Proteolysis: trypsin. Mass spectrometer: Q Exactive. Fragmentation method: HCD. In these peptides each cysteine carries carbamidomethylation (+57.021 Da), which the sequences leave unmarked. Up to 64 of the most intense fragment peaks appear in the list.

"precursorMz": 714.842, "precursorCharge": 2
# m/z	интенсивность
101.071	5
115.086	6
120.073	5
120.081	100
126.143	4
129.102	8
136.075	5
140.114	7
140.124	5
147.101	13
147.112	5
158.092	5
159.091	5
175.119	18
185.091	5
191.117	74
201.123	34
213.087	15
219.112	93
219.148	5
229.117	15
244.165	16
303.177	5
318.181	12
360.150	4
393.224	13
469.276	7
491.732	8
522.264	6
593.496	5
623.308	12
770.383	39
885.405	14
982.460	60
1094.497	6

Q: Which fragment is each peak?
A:
* 120.08 = Imm-F
* 158.09 = y1-NH3
* 175.12 = y1
* 185.09 = internal PD-CO
* 191.12 = a2
* 201.12 = internal VE-CO
* 213.09 = internal PD
* 219.11 = b2
* 229.12 = internal VE
* 318.18 = b3
* 393.22 = y3
* 491.73 = y8^2
* 522.26 = y4
* 623.31 = y5
* 770.38 = y6
* 885.41 = y7
* 982.46 = y8

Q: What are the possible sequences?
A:
* AFVEPDFTEFAR, 0.99